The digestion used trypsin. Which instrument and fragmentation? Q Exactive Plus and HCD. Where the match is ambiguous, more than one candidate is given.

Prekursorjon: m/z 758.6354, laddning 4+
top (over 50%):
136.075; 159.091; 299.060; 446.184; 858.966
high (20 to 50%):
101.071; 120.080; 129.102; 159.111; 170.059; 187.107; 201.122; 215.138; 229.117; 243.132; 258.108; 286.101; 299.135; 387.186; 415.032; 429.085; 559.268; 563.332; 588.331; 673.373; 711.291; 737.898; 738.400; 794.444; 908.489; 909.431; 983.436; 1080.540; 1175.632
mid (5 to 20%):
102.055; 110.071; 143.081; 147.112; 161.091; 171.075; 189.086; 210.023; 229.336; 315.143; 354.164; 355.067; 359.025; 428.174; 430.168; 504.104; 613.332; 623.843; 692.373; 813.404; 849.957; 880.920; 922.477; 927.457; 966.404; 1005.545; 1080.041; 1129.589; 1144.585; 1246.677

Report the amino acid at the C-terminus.
K (lysine).

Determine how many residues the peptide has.
Residues: 26.

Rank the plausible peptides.
STQEIWQDNNVELEVAGLANKEPYRK 0.99

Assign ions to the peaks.
858.97 is y15(2+); 136.08 is immonium Y; 446.18 is b4; 159.09 is immonium W; 794.44 is y14(2+); 563.33 is y4; 101.07 is immonium Q; 258.11 is internal QE; 673.37 is y12(2+); 129.10 is y1-18; 559.27 is b5; 299.14 is b3-18; 908.49 is y16(2+); 588.33 is y10(2+); 201.12 is internal VE-28; 229.12 is internal VE; 243.13 is internal EI; 738.40 is y13(2+) M+1; 1080.54 is y19(2+) M+1; 1175.63 is y10; 215.14 is internal EI-28; 737.90 is y13(2+); 623.84 is y11(2+); 1246.68 is y11; 428.17 is b4-18; 189.09 is b2; 430.17 is internal WQD; 102.06 is immonium E; 147.11 is y1; 1005.55 is y8; 315.14 is internal WQ; 849.96 is y15-18(2+); 692.37 is y5; 1080.04 is y19(2+); 171.08 is b2-18; 161.09 is a2

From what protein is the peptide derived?
Hemolysin, putative (VC_0578, Q9KUE3), residues 39 to 64.

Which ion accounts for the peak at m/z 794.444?
m/z 794.444 = y14(2+); the last 14 residues (LEVAGLANKEPYRK), charge 2+.